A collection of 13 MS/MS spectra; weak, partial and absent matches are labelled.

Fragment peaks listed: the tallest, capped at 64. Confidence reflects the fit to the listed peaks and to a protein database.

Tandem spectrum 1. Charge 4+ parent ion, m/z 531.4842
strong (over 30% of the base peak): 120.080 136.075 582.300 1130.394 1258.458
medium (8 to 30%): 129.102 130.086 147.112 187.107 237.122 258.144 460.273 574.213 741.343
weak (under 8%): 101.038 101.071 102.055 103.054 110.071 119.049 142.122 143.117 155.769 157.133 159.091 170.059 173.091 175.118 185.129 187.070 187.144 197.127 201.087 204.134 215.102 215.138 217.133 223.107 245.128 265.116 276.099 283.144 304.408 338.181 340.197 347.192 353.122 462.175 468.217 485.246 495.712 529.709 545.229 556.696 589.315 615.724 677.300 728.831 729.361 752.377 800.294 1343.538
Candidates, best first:
1) ITYSSDYFDQLYELAEK plus a calcium ion in place of two protons (+37.947 Da), site not determined	high, 90%
Observed mass: 2121.908 Da
Fragment assignments: 101.071 -> imm Q; 102.055 -> imm E; 120.080 -> imm F; 129.102 -> y1-H2O; 130.086 -> y1-NH3; 136.075 -> imm Y; 147.112 -> y1; 157.133 -> int LA-CO; 173.091 -> int AE-CO; 185.129 -> int LA; 187.144 -> a2; 197.127 -> b2-H2O; 201.087 -> int AE; 215.138 -> b2; 237.122 -> int TY-CO; 258.144 -> y2-H2O; 265.116 -> int TY; 347.192 -> y3; 460.273 -> y4; 589.315 -> y5; 752.377 -> y6; 1130.394 -> b9; 1258.458 -> b10

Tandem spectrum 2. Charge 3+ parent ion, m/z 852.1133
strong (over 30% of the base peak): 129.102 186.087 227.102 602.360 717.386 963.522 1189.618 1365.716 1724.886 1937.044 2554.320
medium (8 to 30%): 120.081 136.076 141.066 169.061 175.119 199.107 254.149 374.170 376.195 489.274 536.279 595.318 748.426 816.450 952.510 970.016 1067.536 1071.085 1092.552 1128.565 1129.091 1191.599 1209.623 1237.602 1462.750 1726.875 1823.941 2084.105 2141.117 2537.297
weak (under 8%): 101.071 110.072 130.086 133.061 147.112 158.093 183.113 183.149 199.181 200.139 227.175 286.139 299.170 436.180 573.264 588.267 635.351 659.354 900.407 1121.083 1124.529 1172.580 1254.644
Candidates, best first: unassigned
Observed mass: 2553.318 Da

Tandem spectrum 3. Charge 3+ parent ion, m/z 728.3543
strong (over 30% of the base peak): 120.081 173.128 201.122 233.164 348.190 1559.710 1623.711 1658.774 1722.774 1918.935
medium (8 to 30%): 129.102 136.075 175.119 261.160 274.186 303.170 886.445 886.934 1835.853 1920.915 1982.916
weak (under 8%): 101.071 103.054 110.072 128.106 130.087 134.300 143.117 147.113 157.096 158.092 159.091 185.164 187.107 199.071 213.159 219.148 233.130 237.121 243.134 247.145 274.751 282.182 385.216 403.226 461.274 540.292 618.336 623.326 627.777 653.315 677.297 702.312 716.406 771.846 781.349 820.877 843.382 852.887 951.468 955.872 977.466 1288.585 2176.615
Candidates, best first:
1) SIFIVGVDNVSSQQM(+15.99)HEVR with a sodium ion in place of a proton (+21.982 Da); the site is not settled	low, 40%
2) something unlisted	low, 60%
Observed mass: 2182.041 Da
Fragment assignments: 101.071 -> imm Q; 110.072 -> imm H; 120.081 -> imm F; 129.102 -> int VG-CO; 157.096 -> int VG; 158.092 -> y1-NH3; 173.128 -> a2; 175.119 -> y1; 185.164 -> int IV-CO; 187.107 -> int VS; 201.122 -> b2; 213.159 -> int IV; 233.164 -> int IF-CO; 261.160 -> int IF; 274.186 -> y2; 348.190 -> b3; 385.216 -> y3-H2O; 403.226 -> y3; 461.274 -> b4; 540.292 -> y4; 623.326 -> y5-CH4SO; 852.887 -> y15-H2O(2+); 1559.710 -> y14-CH4SO; 1623.711 -> y14; 1658.774 -> y15-CH4SO; 1722.774 -> y15; 1835.853 -> y16; 1918.935 -> y17-CH4SO; 1982.916 -> y17

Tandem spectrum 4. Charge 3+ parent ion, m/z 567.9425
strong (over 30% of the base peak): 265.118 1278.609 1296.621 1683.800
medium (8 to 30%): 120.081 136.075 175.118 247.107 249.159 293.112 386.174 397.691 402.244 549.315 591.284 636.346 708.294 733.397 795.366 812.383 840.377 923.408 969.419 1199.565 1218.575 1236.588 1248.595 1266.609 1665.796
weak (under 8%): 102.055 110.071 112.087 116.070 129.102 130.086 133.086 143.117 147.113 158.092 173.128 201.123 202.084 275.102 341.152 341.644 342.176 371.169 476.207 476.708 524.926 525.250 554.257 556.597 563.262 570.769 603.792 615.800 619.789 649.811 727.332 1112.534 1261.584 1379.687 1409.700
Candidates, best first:
1) EYIPSVIEPSFGLGR and a calcium ion in place of two protons (+37.947 Da), position not fixed by the fragments	high, 90%
Observed mass: 1700.806 Da
Fragment assignments: 102.055 -> a1; 112.087 -> imm R-NH3; 120.081 -> imm F; 136.075 -> imm Y; 158.092 -> y1-NH3; 175.118 -> y1; 265.118 -> a2; 275.102 -> b2-H2O; 293.112 -> b2; 402.244 -> y4; 524.926 -> y14(3+); 549.315 -> y5; 591.284 -> y11-H2O(2+); 636.346 -> y6; 733.397 -> y7; 969.419 -> b8; 1112.534 -> y10; 1199.565 -> y11; 1278.609 -> y12-H2O; 1296.621 -> y12; 1409.700 -> y13

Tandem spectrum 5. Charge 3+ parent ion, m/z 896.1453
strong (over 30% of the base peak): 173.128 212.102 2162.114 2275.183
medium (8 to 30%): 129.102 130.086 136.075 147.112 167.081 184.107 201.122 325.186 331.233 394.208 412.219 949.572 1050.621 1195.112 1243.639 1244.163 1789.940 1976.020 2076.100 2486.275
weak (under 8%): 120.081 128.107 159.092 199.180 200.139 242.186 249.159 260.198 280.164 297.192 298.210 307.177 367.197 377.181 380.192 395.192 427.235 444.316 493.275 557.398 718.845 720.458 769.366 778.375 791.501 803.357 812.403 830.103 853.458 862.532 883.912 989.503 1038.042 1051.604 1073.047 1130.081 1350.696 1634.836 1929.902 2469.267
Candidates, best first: unknown
Observed mass: 2685.414 Da

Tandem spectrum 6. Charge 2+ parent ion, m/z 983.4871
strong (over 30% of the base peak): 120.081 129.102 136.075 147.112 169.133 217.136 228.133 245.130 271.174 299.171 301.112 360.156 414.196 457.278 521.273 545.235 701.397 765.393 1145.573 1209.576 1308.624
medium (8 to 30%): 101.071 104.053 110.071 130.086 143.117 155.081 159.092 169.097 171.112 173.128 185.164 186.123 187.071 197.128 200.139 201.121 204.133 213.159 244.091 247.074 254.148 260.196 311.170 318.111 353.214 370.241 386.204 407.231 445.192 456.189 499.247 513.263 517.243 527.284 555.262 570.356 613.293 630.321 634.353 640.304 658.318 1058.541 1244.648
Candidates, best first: no peptide assigned
Observed mass: 1964.960 Da

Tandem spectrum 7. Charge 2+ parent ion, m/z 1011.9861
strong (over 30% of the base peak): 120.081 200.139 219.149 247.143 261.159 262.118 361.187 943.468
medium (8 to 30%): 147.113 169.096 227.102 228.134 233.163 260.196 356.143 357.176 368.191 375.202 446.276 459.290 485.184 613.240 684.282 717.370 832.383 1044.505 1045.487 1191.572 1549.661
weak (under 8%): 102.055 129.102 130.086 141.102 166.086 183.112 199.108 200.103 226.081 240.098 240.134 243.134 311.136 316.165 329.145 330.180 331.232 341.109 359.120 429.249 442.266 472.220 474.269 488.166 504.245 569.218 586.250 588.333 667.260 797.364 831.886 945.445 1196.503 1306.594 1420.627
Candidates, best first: unassigned
Observed mass: 2021.958 Da

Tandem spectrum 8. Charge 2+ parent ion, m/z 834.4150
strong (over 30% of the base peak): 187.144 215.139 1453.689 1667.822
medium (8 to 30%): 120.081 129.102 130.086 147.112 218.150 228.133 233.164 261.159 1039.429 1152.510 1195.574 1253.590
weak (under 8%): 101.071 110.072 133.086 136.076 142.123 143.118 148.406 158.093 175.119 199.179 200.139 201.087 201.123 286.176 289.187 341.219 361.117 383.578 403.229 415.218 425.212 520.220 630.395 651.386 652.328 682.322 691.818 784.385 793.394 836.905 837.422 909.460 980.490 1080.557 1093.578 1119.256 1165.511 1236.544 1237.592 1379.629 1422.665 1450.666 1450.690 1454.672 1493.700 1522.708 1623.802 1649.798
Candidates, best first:
1) TIAEC(+57.02)LAEELINAAK, carrying a sodium ion in place of a proton (+21.982 Da) at an undetermined site	high, 90%
Observed mass: 1666.815 Da
Fragment assignments: 129.102 -> y1-H2O; 130.086 -> y1-NH3; 147.112 -> y1; 187.144 -> a2; 200.139 -> y2-H2O; 201.087 -> int AE; 201.123 -> y2-NH3; 215.139 -> b2; 218.150 -> y2; 228.133 -> int IN; 286.176 -> b3; 289.187 -> y3; 341.219 -> int LIN; 361.117 -> int AEC(+57.02); 403.229 -> y4; 415.218 -> b4; 909.460 -> y8; 980.490 -> y9; 1039.429 -> b9; 1093.578 -> y10; 1152.510 -> b10; 1379.629 -> b12; 1450.690 -> b13; 1453.689 -> y13; 1667.822 -> p

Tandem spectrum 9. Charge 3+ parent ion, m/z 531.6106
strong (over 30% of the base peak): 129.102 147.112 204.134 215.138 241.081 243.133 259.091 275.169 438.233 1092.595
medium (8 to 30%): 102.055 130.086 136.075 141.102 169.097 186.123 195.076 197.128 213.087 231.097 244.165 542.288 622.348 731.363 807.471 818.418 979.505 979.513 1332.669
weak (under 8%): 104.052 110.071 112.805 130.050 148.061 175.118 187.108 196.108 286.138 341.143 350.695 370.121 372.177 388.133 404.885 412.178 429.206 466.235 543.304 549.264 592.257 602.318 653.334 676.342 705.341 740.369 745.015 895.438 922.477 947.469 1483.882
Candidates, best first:
1) IEEELGDK(+57.02)AIYAGK	moderate, 75%
2) something unlisted	very low, 25%
Observed mass: 1591.810 Da
Fragment assignments: 102.055 -> imm E; 129.102 -> y1-H2O; 130.086 -> y1-NH3; 136.075 -> imm Y; 147.112 -> y1; 186.123 -> y2-H2O; 187.108 -> y2-NH3; 204.134 -> y2; 215.138 -> a2; 231.097 -> int EE-CO; 241.081 -> int EE-H2O; 243.133 -> b2; 259.091 -> int EE; 275.169 -> y3; 286.138 -> int LGD; 370.121 -> int EEE-H2O; 372.177 -> b3; 388.133 -> int EEE; 429.206 -> int GDK(+57.02)A; 438.233 -> y4; 602.318 -> y11-H2O(2+); 622.348 -> y6; 731.363 -> y13-H2O(2+); 740.369 -> y13(2+); 807.471 -> y7; 979.513 -> y9; 1092.595 -> y10; 1332.669 -> y12-H2O

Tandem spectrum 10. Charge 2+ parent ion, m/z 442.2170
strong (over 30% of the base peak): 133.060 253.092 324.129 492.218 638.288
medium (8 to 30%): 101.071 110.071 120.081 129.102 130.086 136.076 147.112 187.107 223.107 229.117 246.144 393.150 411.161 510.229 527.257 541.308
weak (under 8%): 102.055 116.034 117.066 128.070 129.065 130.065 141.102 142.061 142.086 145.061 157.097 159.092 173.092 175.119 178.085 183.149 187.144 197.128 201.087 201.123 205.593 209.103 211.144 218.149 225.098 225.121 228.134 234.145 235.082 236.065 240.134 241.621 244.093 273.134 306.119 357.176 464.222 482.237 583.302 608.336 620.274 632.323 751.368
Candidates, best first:
1) DHASVQIN	very high, 99%
Modified residues: none
Precursor error: -0.1 ppm
Observed mass: 882.419 Da
Fragment assignments: 101.071 -> imm Q; 110.071 -> imm H; 116.034 -> y1-NH3; 133.060 -> y1; 187.107 -> int SV; 209.103 -> int HA; 225.098 -> a2; 228.134 -> y2-H2O; 229.117 -> y2-NH3; 235.082 -> b2-H2O; 246.144 -> y2; 253.092 -> b2; 306.119 -> b3-H2O; 324.129 -> b3; 357.176 -> y3-NH3; 393.150 -> b4-H2O; 411.161 -> b4; 482.237 -> a5; 492.218 -> b5-H2O; 510.229 -> b5; 620.274 -> b6-H2O; 638.288 -> b6; 751.368 -> b7

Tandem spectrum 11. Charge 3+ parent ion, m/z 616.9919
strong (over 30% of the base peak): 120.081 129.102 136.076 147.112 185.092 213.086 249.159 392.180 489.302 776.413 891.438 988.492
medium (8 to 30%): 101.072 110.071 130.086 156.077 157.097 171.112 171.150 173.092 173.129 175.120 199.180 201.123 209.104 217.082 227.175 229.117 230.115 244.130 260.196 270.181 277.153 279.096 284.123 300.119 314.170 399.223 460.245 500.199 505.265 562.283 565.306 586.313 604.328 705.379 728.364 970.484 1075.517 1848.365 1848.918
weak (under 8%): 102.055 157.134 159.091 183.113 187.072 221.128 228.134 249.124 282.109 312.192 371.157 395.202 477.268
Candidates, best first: unidentified
Observed mass: 1847.954 Da

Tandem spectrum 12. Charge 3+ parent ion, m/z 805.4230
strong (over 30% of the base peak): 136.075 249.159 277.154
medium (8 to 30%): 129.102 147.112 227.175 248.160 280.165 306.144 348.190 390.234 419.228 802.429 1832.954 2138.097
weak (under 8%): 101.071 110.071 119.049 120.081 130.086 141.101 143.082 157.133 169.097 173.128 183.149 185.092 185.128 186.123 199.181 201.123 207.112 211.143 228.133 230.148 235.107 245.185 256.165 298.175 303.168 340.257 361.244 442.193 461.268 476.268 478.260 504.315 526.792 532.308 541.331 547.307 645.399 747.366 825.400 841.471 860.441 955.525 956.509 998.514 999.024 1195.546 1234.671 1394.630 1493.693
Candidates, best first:
1) YLAAYLLLVQAGNAEPSVADVSK with a sodium ion in place of a proton (+21.982 Da); the site is not settled	low, 40%
2) something unlisted	low, 60%
Observed mass: 2413.247 Da
Fragment assignments: 101.071 -> imm Q; 129.102 -> y1-H2O; 130.086 -> y1-NH3; 136.075 -> imm Y; 143.082 -> int AA; 147.112 -> y1; 157.133 -> int LA-CO; 185.092 -> int PS; 185.128 -> int LA; 199.181 -> int LL-CO; 207.112 -> int AY-CO; 227.175 -> int LL; 228.133 -> int VQ; 235.107 -> int AY; 249.159 -> a2; 256.165 -> int LAA; 277.154 -> b2; 306.144 -> int AAY; 340.257 -> int LLL; 348.190 -> b3; 390.234 -> int YLL; 419.228 -> b4; 747.366 -> y15(2+); 802.429 -> y8; 860.441 -> y17(2+); 998.514 -> y19(2+); 999.024 -> y19(2+)+i; 1195.546 -> y12; 1394.630 -> y14; 1493.693 -> y15; 1832.954 -> y18; 2138.097 -> y21

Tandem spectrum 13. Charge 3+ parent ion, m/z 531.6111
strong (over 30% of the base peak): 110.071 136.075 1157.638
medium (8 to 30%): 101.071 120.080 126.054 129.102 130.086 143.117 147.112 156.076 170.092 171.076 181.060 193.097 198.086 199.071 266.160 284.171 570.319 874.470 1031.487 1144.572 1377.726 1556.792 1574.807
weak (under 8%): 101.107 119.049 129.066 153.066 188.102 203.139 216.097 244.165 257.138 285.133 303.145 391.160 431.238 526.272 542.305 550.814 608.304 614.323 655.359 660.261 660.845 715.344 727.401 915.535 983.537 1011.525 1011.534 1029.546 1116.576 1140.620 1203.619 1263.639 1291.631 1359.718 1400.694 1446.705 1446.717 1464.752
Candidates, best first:
1) QSGYGGQTK(+14.02)QIFHK	high, 85%
2) something unlisted	very low, 15%
Modified residues: methylation on K9
Precursor error: +0.5 ppm
Observed mass: 1591.811 Da
Fragment assignments: 101.071 -> a1; 101.107 -> imm K; 110.071 -> imm H; 120.080 -> imm F; 129.102 -> y1-H2O; 130.086 -> y1-NH3; 136.075 -> imm Y; 147.112 -> y1; 188.102 -> a2; 198.086 -> b2-H2O; 199.071 -> b2-NH3; 216.097 -> b2; 244.165 -> int TK(+14.02); 257.138 -> int FH-CO; 266.160 -> y2-H2O; 284.171 -> y2; 285.133 -> int FH; 431.238 -> y3; 526.272 -> int QIFH; 542.305 -> y9-NH3(2+); 550.814 -> y9(2+); 570.319 -> y10-H2O(2+); 655.359 -> y5-NH3; 660.845 -> y11(2+); 715.344 -> b13-NH3(2+); 915.535 -> y7; 1031.487 -> b10-H2O; 1140.620 -> y10-NH3; 1144.572 -> b11-H2O; 1157.638 -> y10; 1291.631 -> b12-H2O; 1359.718 -> y12-H2O; 1377.726 -> y12; 1446.717 -> b13; 1464.752 -> y13

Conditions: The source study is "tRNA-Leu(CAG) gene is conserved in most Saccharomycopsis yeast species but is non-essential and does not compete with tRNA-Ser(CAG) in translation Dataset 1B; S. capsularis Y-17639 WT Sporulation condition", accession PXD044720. Organism of origin: Saccharomycopsis capsularis. The proteins were cleaved with trypsin. MS instrument: Q Exactive. The software merged each recognised isotope cluster into one peak at charge 1.